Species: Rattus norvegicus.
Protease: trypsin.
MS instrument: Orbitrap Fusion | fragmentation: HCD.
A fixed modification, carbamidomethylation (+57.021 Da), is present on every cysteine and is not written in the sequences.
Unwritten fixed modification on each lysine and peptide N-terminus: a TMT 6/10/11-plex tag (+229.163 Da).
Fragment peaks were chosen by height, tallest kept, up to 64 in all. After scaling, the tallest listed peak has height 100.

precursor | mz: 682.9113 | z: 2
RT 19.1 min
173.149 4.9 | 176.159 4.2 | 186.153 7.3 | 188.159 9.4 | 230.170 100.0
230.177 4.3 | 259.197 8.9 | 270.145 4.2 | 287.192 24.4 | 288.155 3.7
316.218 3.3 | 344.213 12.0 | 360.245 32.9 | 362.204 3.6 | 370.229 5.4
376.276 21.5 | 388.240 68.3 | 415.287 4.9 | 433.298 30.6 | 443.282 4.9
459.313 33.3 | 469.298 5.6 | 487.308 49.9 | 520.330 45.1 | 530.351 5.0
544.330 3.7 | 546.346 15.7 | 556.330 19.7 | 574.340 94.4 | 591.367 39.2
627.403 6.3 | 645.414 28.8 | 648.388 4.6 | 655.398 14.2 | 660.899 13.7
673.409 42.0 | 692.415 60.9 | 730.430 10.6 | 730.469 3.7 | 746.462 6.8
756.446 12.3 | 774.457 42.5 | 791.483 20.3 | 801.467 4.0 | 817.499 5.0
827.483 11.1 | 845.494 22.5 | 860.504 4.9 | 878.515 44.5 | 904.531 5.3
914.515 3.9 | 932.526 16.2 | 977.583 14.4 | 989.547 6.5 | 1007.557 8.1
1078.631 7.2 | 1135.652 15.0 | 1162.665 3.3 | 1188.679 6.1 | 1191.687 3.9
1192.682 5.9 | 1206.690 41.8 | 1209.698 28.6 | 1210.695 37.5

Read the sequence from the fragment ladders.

The precursor sits at m/z 682.9113 with charge 2+, so the neutral mass is 1363.808 Da.

y ladder, read from the C-terminal end, beginning with water plus a proton (19.018):
y1 376.276: +357.258 = K(+229.16)
y2 433.298: +57.022 = G
y3 520.330: +87.032 = S
y4 591.367: +71.037 = A
y5 692.415: +101.048 = T
y6 791.483: +99.068 = V
y7 878.515: +87.032 = S
y8 977.583: +99.068 = V
y9 1078.631: +101.048 = T
From the last y ion to the whole peptide (MH+): 286.18 = G with the terminal +229.16

The b ladder begins at 1.007 (a proton) and is read from the N-terminus:
b1 287.192: +286.185 = G with the terminal +229.16
b2 388.240: +101.048 = T
b3 487.308: +99.068 = V
b4 574.340: +87.032 = S
b5 673.409: +99.069 = V
b6 774.457: +101.048 = T
b7 845.494: +71.037 = A
b8 932.526: +87.032 = S
b9 989.547: +57.021 = G
Step from the final b ion to the whole peptide (MH+ - H2O): 357.26 = K(+229.16)

The spectrum is assigned to GTVSVTASGK, calculated mass 1363.808 Da.

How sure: secure, 99%
Annotation:
whole tag 230.170
a1 259.197
int. TVS-H2O 270.145
b1 287.192
int. TVS 288.155
a2 360.245
b2-H2O 370.229
y1 376.276
b2 388.240
y2-H2O 415.287
y2 433.298
a3 459.313
b3-H2O 469.298
b3 487.308
y3 520.330
a4 546.346
b4-H2O 556.330
b4 574.340
y4 591.367
a5 645.414
b5-H2O 655.398
b5 673.409
y5 692.415
a6 746.462
b6-H2O 756.446
b6 774.457
y6 791.483
a7 817.499
b7-H2O 827.483
b7 845.494
y7-H2O 860.504
y7 878.515
a8 904.531
b8-H2O 914.515
b8 932.526
y8 977.583
b9 989.547
y9 1078.631